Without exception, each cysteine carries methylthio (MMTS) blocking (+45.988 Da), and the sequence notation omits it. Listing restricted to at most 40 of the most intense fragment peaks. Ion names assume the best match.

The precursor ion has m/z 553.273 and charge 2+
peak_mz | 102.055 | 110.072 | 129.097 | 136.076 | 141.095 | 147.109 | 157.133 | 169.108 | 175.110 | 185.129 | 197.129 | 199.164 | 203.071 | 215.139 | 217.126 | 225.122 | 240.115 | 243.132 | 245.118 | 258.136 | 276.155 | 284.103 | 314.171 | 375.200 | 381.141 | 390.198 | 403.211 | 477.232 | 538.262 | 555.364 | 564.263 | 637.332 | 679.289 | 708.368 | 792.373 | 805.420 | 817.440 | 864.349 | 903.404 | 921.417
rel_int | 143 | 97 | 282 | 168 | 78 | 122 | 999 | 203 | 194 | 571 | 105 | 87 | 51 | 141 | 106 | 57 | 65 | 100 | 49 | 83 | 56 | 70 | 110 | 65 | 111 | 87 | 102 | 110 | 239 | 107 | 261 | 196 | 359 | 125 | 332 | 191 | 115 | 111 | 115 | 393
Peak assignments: 276.155 = y2+; 390.198 = y3+; 477.232 = y4+; 564.263 = y5+; 679.289 = y6+; 792.373 = y7+; 921.417 = y8+; 185.129 = b2+; 314.171 = b3+; 903.404 = y8-H2O+; 157.133 = a2+; 215.139 = internal LE-CO; 225.122 = internal LE-H2O; 243.132 = internal LE; 102.055 = imm(E)
Best candidate: ALELDSSNEK
ID confidence: 0.99
Modifications: none; Molecular formula: C45H76N12O20; Matched intensity: 55%; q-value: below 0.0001; Residues whose order the peaks leave open: A1-L2, E9-K10

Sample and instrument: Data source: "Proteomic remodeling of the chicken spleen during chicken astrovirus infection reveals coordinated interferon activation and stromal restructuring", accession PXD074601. The biological material was derived from Gallus gallus. Recorded for this sample: strain: specific-pathogen-free White Leghorn; material: spleen; time: 4 days post-infection. The protease here was trypsin. Spectra from Q Exactive.